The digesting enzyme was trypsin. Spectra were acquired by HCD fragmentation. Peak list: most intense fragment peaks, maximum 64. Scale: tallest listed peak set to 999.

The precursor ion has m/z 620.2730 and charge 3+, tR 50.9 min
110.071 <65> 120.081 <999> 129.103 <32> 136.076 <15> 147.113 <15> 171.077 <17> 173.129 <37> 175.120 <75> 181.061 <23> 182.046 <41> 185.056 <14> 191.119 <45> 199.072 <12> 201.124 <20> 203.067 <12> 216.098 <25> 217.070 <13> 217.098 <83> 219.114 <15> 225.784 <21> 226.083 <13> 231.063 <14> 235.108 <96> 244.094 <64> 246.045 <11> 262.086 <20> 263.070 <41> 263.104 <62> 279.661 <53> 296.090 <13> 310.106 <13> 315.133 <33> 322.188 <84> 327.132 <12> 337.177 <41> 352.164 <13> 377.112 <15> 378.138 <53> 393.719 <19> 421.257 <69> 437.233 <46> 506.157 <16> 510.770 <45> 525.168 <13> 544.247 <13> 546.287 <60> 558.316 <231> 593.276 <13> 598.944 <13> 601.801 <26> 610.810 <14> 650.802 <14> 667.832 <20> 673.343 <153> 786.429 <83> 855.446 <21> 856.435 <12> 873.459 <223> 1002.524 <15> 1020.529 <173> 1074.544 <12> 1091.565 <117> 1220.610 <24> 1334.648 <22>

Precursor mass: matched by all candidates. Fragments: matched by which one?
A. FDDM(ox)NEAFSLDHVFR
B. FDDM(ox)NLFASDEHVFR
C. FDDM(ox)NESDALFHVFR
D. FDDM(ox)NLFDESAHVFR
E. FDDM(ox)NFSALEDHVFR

Answer: A
Counting the matched b and y ions gives 21 for A, 11 for B, 13 for C, 11 for D and 13 for E.

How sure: confident
Explained peaks:
110.07 → immonium H
120.08 → immonium F
173.13 → internal-SL-CO
175.12 → y1
191.12 → internal-AF-CO
201.12 → internal-SL
203.07 → internal-DD-CO
216.10 → internal-NE-CO
219.11 → internal-AF
226.08 → internal-NE-H2O
231.06 → internal-DD
235.11 → a2
244.09 → internal-NE
262.09 → internal-M(ox)N
263.07 → internal-DM(ox)
263.10 → b2
279.66 → y4++
315.13 → internal-NEA
322.19 → y2
337.18 → y5++
352.16 → internal-DHV
377.11 → internal-DM(ox)N
393.72 → y6++
421.26 → y3
437.23 → y7++
506.16 → internal-DM(ox)NE
510.77 → y8++
525.17 → b4
546.29 → y9++
558.32 → y4
598.94 → precursor-CH4SO+++
601.80 → y10-H2O++
610.81 → y10++
667.83 → y11++
673.34 → y5
786.43 → y6
855.45 → y7-H2O
856.44 → y7-NH3
873.46 → y7
1002.52 → y8-H2O
1020.53 → y8
1074.54 → y9-NH3
1091.57 → y9
1220.61 → y10
1334.65 → y11